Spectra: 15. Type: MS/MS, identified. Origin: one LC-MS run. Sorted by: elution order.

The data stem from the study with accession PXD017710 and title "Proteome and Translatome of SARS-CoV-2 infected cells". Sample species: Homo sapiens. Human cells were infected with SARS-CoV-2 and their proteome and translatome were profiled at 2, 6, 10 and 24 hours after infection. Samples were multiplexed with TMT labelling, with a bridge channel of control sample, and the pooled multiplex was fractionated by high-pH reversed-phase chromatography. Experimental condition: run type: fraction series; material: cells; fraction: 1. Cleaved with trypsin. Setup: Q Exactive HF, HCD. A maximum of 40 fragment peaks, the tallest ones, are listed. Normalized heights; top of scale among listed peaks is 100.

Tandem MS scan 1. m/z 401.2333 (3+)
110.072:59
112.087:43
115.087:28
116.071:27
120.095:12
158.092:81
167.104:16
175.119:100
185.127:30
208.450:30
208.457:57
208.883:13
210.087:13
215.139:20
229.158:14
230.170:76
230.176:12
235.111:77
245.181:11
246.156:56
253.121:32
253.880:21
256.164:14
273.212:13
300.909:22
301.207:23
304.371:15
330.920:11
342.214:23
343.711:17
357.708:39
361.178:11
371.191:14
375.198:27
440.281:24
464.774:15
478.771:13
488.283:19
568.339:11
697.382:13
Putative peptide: [TMT6plex]-ARQELEAR, secure
Calculated mass: 1200.6778 Da
Source protein: AT-rich interactive domain-containing protein 3A (ARID3A, Q99856)
Location: 17-24
Identified fragments:
175.119: y1 +R
246.156: y2 +A
375.198: y3 +E
488.283: y4 +L
301.207: b1 +[TMT6plex]-A
229.158: b2 2+ +R
357.708: b4 2+ +QE
478.771: b6 2+ +LE
158.092: y1-NH3
440.281: b2-NH3
568.339: b3-NH3
697.382: b4-NH3
273.212: a1
371.191: int(QEL)
112.087: immonium R-NH3
230.170: cleaved tag

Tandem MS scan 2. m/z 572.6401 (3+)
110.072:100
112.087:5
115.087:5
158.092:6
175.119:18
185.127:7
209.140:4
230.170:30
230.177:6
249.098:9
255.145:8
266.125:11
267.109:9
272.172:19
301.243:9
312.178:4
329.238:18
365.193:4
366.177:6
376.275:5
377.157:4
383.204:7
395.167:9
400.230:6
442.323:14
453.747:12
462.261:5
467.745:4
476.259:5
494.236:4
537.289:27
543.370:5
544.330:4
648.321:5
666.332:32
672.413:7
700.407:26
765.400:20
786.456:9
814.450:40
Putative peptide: [TMT6plex]-VLEENHVEHQPR, secure
Calculated mass: 1714.8954 Da
Source protein: Oxysterol-binding protein-related protein 3 (OSBPL3, Q9H4L5)
Location: 842-853
Identified fragments:
175.119: y1 +R
272.172: y2 +P
400.230: y3 +Q
537.289: y4 +H
666.332: y5 +E
765.400: y6 +V
383.204: y6 2+
329.238: b1 +[TMT6plex]-V
442.323: b2 +L
700.407: b4 +EE
814.450: b5 +N
476.259: b6 2+ +H
158.092: y1-NH3
255.145: y2-NH3
648.321: y5-H2O
467.745: b6-NH3 2+
301.243: a1
543.370: a3
672.413: a4
786.456: a5
249.098: int(EH-H2O)
266.125: int(HQ)
267.109: int(EH)
366.177: int(HVE)
377.157: int(EHQ-H2O)
395.167: int(EHQ)
494.236: int(VEHQ)
110.072: immonium H
112.087: immonium R-NH3
230.170: cleaved tag

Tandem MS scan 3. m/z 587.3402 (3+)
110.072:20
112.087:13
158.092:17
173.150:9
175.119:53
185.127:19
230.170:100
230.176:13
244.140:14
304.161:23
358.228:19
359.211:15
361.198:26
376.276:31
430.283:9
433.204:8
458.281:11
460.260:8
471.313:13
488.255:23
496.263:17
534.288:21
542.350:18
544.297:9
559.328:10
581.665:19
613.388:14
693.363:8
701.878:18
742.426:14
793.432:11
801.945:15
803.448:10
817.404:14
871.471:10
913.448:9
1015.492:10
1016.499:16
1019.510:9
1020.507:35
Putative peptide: [TMT6plex]-RQEEEEVVRK[TMT6plex], probable
Calculated mass: 1758.9994 Da
Source protein: YTH domain-containing family protein 1 (YTHDF1, Q9BYJ9)
Location: 542-551
Identified fragments:
376.276: y1 +K[TMT6plex]
430.283: y5 2+
559.328: y7 2+ +EE
581.665: precursor-NH3 3+
112.087: immonium R-NH3
230.170: cleaved tag
Probably mixed in: [TMT6plex]-QLAAEEER (2+, m/z 587.82): y1 175.119, y2 304.161, y3 433.204, b2 471.313, b3 542.350, b4 613.388, b5 742.426, y7 817.404, b6 871.471

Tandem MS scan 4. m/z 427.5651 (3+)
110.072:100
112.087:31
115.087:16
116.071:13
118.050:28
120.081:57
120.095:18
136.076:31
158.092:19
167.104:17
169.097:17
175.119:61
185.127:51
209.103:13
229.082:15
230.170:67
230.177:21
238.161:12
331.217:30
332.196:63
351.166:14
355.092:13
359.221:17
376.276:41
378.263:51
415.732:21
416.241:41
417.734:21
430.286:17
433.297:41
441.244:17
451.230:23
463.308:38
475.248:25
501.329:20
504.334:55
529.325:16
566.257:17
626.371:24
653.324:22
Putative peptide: [TMT6plex]-TVERDFER, secure
Calculated mass: 1279.6724 Da
Source protein: Bridging integrator 3 (BIN3, Q9NQY0)
Location: 19-26
Identified fragments:
175.119: y1 +R
451.230: y3 +FE
566.257: y4 +D
331.217: b1 +[TMT6plex]-T
430.286: b2 +V
415.732: b5 2+ +ERD
158.092: y1-NH3
112.087: immonium R-NH3
120.081: immonium F
230.170: cleaved tag

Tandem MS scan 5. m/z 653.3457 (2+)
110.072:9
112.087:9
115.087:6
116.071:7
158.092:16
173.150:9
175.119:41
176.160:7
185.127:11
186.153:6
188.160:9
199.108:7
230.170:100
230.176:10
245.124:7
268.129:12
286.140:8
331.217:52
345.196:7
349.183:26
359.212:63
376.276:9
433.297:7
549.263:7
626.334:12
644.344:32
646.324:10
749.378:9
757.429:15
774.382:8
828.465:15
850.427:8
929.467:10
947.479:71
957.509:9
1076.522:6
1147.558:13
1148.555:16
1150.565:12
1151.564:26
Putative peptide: [TMT6plex]-EPTSIAESSR, secure
Calculated mass: 1304.6775 Da
Source protein: Palmitoyltransferase ZDHHC5 (ZDHHC5, Q9C0B5)
Location: 383-392
Identified fragments:
175.119: y1 +R
349.183: y3 +SS
549.263: y5 +AE
749.378: y7 +SI
850.427: y8 +T
947.479: y9 +P
359.212: b1 +[TMT6plex]-E
644.344: b4 +PTS
757.429: b5 +I
828.465: b6 +A
957.509: b7 +E
158.092: y1-NH3
245.124: y2-NH3
929.467: y9-H2O
626.334: b4-H2O
331.217: a1
185.127: int(IA)
199.108: int(PT)
268.129: int(PTS-H2O)
286.140: int(PTS)
112.087: immonium R-NH3
230.170: cleaved tag

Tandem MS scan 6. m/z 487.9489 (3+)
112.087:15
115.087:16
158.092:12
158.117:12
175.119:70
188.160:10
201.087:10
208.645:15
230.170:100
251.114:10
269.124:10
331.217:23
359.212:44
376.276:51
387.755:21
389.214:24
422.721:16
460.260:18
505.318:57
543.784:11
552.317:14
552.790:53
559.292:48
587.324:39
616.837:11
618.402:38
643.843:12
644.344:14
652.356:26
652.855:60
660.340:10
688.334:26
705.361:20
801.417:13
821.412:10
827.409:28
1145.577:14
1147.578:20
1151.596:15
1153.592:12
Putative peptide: [TMT6plex]-EEAERLEK[TMT6plex], secure
Calculated mass: 1460.8241 Da
Source protein: Radixin (RDX, P35241)
Location: 384-391
Identified fragments:
376.276: y1 +K[TMT6plex]
505.318: y2 +E
618.402: y3 +L
387.755: y4 2+ +R
552.317: y7 2+ +EAE
359.212: b1 +[TMT6plex]-E
559.292: b3 +EA
688.334: b4 +E
422.721: b5 2+ +R
543.784: b7 2+ +LE
827.409: b5-NH3
331.217: a1
460.260: a2
660.340: a4
112.087: immonium R-NH3
230.170: cleaved tag

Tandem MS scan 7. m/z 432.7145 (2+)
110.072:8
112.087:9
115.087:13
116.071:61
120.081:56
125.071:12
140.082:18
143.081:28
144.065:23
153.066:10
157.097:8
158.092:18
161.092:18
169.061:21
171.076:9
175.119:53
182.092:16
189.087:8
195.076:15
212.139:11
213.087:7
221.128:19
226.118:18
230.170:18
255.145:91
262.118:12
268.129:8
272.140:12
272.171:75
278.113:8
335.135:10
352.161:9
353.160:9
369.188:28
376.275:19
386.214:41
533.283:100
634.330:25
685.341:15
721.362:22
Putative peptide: [Acetyl]-TSTFNPR, secure
Calculated mass: 863.4137 Da
Source protein: Na(+)/H(+) exchange regulatory cofactor NHE-RF3 (PDZK1, Q5T2W1)
Location: 2-8
Identified fragments:
175.119: y1 +R
272.171: y2 +P
386.214: y3 +N
533.283: y4 +F
634.330: y5 +T
721.362: y6 +S
144.065: b1 +[Acetyl]-T
158.092: y1-NH3
255.145: y2-NH3
369.188: y3-NH3
213.087: b2-H2O
116.071: a1
161.092: int(ST-CO)
171.076: int(ST-H2O)
189.087: int(ST)
262.118: int(FN)
112.087: immonium R-NH3
120.081: immonium F

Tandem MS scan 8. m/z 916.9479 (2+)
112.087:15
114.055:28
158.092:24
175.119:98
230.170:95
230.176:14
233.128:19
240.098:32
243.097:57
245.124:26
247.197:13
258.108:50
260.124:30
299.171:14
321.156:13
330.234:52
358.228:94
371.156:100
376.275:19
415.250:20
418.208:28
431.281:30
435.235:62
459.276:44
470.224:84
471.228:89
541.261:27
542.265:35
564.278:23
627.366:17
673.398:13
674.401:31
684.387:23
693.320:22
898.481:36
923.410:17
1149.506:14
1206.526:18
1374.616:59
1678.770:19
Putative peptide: [TMT6plex]-QTPAGPETEEEPYR, secure
Calculated mass: 1831.8791 Da
Source protein: Metaxin-1 (MTX1, Q13505)
Location: 403-416
Identified fragments:
175.119: y1 +R
435.235: y3 +PY
564.278: y4 +E
693.320: y5 +E
923.410: y7 +TE
1149.506: y9 +PE
1206.526: y10 +G
1374.616: y12 +PA
358.228: b1 +[TMT6plex]-Q
459.276: b2 +T
627.366: b4 +PA
684.387: b5 +G
158.092: y1-NH3
321.156: y2-NH3
418.208: y3-NH3
330.234: a1
431.281: a2
112.087: immonium R-NH3
230.170: cleaved tag

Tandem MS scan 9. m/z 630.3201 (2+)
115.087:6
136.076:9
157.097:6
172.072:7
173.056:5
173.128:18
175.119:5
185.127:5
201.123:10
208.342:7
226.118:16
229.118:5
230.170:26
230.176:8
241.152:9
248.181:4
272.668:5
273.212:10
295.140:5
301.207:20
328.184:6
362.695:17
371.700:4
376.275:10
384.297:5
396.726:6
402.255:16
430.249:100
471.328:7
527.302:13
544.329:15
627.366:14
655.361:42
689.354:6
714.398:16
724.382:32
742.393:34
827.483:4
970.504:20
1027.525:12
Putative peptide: [TMT6plex]-AEPQSLDGVD, secure
Calculated mass: 1258.6244 Da
Source protein: Glutamine-dependent NAD(+) synthetase (NADSYN1, Q6IA69)
Location: 697-706
Identified fragments:
301.207: b1 +[TMT6plex]-A
430.249: b2 +E
527.302: b3 +P
655.361: b4 +Q
742.393: b5 +S
970.504: b7 +LD
1027.525: b8 +G
724.382: b5-H2O
273.212: a1
402.255: a2
627.366: a4
714.398: a5
157.097: int(GV)
173.056: int(DG)
173.128: int(SL-CO)
201.123: int(SL)
226.118: int(PQ)
229.118: int(LD)
230.170: cleaved tag

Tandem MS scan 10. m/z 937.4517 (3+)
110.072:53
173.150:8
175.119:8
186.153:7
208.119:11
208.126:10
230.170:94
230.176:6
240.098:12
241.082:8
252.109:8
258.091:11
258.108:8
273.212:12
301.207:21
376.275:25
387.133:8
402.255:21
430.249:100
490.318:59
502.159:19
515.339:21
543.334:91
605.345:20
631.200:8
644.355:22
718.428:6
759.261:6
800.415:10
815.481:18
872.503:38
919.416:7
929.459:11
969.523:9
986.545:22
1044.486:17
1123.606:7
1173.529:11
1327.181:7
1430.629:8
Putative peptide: [TMT6plex]-AEIPC[Carbamidomethyl]EDEQEQEHNGPLDNK[TMT6plex], secure
Calculated mass: 2809.3230 Da
Source protein: SRSF protein kinase 1 (SRPK1, Q96SB4)
Location: 451-470
Identified fragments:
376.275: y1 +K[TMT6plex]
490.318: y2 +N
605.345: y3 +D
718.428: y4 +L
815.481: y5 +P
872.503: y6 +G
986.545: y7 +N
1123.606: y8 +H
301.207: b1 +[TMT6plex]-A
430.249: b2 +E
543.334: b3 +I
800.415: b5 +PC[Carbamidomethyl]
929.459: b6 +E
1044.486: b7 +D
1173.529: b8 +E
1430.629: b10 +QE
969.523: y7-NH3
273.212: a1
402.255: a2
515.339: a3
240.098: int(EQ-H2O)
252.109: int(HN)
258.091: int(PC[Carbamidomethyl])
258.108: int(EQ)
387.133: int(PC[Carbamidomethyl]E)
502.159: int(PC[Carbamidomethyl]ED)
631.200: int(PC[Carbamidomethyl]EDE)
759.261: int(PC[Carbamidomethyl]EDEQ)
110.072: immonium H
230.170: cleaved tag

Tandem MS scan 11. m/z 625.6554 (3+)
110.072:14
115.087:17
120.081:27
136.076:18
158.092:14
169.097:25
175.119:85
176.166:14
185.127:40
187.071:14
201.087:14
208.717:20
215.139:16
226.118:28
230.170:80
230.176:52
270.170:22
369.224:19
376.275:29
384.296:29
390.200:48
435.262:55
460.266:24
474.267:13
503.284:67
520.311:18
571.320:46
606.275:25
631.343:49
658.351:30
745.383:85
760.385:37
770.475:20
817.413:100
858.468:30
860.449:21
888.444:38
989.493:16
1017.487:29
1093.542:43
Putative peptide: [TMT6plex]-C[Carbamidomethyl]LQEGAEISSPAVER, secure
Calculated mass: 1873.9407 Da
Source protein: Zinc phosphodiesterase ELAC protein 2 (ELAC2, Q9BQ52)
Location: 609-623
Identified fragments:
175.119: y1 +R
474.267: y4 +AVE
571.320: y5 +P
658.351: y6 +S
745.383: y7 +S
858.468: y8 +I
390.200: b1 +[TMT6plex]-C[Carbamidomethyl]
503.284: b2 +L
631.343: b3 +Q
760.385: b4 +E
817.413: b5 +G
888.444: b6 +A
1017.487: b7 +E
158.092: y1-NH3
860.449: a6
989.493: a7
169.097: int(PA)
187.071: int(EG)
201.087: int(AE)
230.170: cleaved tag

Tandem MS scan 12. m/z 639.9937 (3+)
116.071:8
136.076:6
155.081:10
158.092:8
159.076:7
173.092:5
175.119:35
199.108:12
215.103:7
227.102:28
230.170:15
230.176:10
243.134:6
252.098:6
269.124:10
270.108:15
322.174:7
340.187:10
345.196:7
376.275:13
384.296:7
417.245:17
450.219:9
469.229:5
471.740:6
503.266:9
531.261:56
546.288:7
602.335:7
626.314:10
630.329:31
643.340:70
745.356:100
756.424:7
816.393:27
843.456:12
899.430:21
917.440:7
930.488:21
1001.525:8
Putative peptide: [TMT6plex]-DGEVDATASSIPELER, secure
Calculated mass: 1916.9530 Da
Source protein: Bromodomain adjacent to zinc finger domain protein 2A (BAZ2A, Q9UIF9)
Location: 1073-1088
Identified fragments:
175.119: y1 +R
417.245: y3 +LE
546.288: y4 +E
643.340: y5 +P
322.174: y5 2+
756.424: y6 +I
843.456: y7 +S
930.488: y8 +S
1001.525: y9 +A
345.196: b1 +[TMT6plex]-D
531.261: b3 +GE
630.329: b4 +V
745.356: b5 +D
816.393: b6 +A
917.440: b7 +T
158.092: y1-NH3
626.314: y5-NH3
899.430: b7-H2O
503.266: a3
602.335: a4
155.081: int(AT-H2O)
159.076: int(AS)
173.092: int(AT)
199.108: int(PE-CO)
215.103: int(VD)
227.102: int(PE)
243.134: int(EL)
340.187: int(IPE)
469.229: int(PELE)
230.170: cleaved tag

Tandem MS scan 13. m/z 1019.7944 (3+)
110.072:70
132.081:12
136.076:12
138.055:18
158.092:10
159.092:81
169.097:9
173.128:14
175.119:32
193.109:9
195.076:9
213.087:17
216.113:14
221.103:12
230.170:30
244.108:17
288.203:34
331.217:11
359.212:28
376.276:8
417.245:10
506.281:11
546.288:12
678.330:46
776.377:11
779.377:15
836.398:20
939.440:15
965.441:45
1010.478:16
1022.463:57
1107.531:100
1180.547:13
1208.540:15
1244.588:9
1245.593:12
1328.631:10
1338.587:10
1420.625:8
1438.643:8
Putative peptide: [TMT6plex]-EFGDTGEGWETVEM[Oxidation]HPAYTEEELR, secure
Calculated mass: 3056.3549 Da
Source protein: Nucleobindin-1 (NUCB1, Q02818)
Location: 325-348
Identified fragments:
175.119: y1 +R
288.203: y2 +L
417.245: y3 +E
546.288: y4 +E
776.377: y6 +TE
939.440: y7 +Y
1010.478: y8 +A
1107.531: y9 +P
1244.588: y10 +H
359.212: b1 +[TMT6plex]-E
506.281: b2 +F
678.330: b4 +GD
779.377: b5 +T
836.398: b6 +G
965.441: b7 +E
1022.463: b8 +G
1208.540: b9 +W
1438.643: b11 +ET
158.092: y1-NH3
1420.625: b11-H2O
331.217: a1
1180.547: a9
169.097: int(PA)
216.113: int(GW-CO)
244.108: int(GW)
110.072: immonium H
136.076: immonium Y
159.092: immonium W
230.170: cleaved tag
1245.593: y10 isotope

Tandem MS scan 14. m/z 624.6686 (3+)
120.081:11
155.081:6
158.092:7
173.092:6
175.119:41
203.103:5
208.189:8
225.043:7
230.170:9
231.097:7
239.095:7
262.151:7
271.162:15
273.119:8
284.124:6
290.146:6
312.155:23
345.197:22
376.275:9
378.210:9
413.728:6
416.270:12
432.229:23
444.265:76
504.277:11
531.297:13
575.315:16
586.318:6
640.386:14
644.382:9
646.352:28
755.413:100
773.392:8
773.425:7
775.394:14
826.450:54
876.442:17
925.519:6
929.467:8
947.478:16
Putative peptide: [TMT6plex]-DVPVDAVATEAATIDR, secure
Calculated mass: 1870.9839 Da
Source protein: Probable ATP-dependent RNA helicase DDX59 (DDX59, Q5T1V6)
Location: 39-54
Identified fragments:
175.119: y1 +R
290.146: y2 +D
504.277: y4 +TI
575.315: y5 +A
646.352: y6 +A
775.394: y7 +E
876.442: y8 +T
947.478: y9 +A
345.197: b1 +[TMT6plex]-D
444.265: b2 +V
640.386: b4 +PV
755.413: b5 +D
826.450: b6 +A
925.519: b7 +V
158.092: y1-NH3
273.119: y2-NH3
929.467: y9-H2O
416.270: a2
155.081: int(AT-H2O)
173.092: int(AT)
203.103: int(TE-CO)
231.097: int(TE)
312.155: int(PVD)
230.170: cleaved tag

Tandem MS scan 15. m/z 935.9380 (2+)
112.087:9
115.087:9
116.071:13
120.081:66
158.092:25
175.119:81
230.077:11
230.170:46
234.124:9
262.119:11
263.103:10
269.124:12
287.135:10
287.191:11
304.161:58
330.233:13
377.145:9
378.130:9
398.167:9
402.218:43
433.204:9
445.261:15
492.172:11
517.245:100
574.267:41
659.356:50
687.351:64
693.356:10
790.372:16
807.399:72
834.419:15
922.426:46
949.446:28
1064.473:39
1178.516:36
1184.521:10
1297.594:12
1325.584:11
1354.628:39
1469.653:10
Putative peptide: [TMT6plex]-GDDGIFDDNFIEER, secure
Calculated mass: 1869.8584 Da
Source protein: Sorting nexin-3 (SNX3, O60493)
Location: 105-118
Identified fragments:
175.119: y1 +R
304.161: y2 +E
433.204: y3 +E
693.356: y5 +FI
807.399: y6 +N
922.426: y7 +D
1184.521: y9 +FD
1297.594: y10 +I
1354.628: y11 +G
1469.653: y12 +D
287.191: b1 +[TMT6plex]-G
402.218: b2 +D
517.245: b3 +D
574.267: b4 +G
687.351: b5 +I
834.419: b6 +F
949.446: b7 +D
1064.473: b8 +D
1178.516: b9 +N
1325.584: b10 +F
158.092: y1-NH3
287.135: y2-NH3
790.372: y6-NH3
659.356: a5
230.077: int(DN)
234.124: int(NF-CO)
262.119: int(NF)
263.103: int(FD)
377.145: int(DNF)
378.130: int(FDD)
492.172: int(FDDN)
112.087: immonium R-NH3
120.081: immonium F
230.170: cleaved tag